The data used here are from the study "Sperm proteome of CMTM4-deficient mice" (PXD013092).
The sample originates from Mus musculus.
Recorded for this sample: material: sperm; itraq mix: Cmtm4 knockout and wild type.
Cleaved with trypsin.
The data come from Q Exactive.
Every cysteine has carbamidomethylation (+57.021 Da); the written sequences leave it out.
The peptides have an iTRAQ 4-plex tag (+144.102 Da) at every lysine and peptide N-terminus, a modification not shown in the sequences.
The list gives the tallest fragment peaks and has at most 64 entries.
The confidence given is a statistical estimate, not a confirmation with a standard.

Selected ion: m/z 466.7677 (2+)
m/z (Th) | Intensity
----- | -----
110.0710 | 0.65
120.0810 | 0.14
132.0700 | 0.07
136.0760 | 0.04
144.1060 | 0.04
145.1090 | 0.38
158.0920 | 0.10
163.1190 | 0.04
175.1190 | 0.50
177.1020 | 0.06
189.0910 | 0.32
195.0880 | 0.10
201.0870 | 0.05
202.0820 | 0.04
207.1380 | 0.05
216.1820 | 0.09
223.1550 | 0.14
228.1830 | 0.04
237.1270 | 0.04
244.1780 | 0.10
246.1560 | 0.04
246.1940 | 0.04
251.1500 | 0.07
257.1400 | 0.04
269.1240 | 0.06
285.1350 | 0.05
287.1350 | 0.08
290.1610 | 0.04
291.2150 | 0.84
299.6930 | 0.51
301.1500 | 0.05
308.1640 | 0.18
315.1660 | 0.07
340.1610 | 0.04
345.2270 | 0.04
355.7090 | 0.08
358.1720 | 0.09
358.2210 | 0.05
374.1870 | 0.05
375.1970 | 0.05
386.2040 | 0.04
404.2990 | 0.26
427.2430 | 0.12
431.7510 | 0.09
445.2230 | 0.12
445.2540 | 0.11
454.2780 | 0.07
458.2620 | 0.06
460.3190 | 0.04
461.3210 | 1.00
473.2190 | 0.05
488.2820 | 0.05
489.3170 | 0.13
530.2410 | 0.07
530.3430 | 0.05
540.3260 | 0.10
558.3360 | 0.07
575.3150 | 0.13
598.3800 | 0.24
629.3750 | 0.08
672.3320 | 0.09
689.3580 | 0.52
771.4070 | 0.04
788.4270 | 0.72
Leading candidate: VNSLAER (99%)
Modified residues: only the fixed ones; Formula: C36[13C]3H69N12[15N]O13; Backbone bonds with an ion: 6 of 6; Measured neutral mass: 931.521 Da
Ion assignments: y6 (689.3580) | y1 (175.1190) | tag ion (145.1090) | y5 (575.3150) | b3-H2O (427.2430) | b3 (445.2540) | y1-NH3 (158.0920) | b1 (244.1780) | b4-H2O (540.3260) | y3-NH3 (358.1720) | y6-NH3 (672.3320) | a1 (216.1820) | y2-NH3 (287.1350) | b5 (629.3750) | b4 (558.3360) | NSL internal (315.1660) | y4 (488.2820) | y3 (375.1970) | a4 (530.3430) | b2 (358.2210) | NSLA internal (386.2040)